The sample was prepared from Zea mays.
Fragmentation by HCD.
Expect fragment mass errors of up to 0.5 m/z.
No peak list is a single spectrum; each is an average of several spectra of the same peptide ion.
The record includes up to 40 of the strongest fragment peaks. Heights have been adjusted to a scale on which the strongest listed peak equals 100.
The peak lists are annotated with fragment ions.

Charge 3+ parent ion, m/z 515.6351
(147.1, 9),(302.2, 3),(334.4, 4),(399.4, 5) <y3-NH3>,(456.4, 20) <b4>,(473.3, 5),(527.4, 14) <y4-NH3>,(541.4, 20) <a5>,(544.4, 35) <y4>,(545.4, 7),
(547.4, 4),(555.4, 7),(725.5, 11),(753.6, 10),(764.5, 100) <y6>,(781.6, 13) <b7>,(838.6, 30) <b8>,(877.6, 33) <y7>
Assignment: LRDAIVLGYQLQR - good, 90%
Modified residues: none
Formula: C69H117N21O19
Share of listed intensity explained: 82%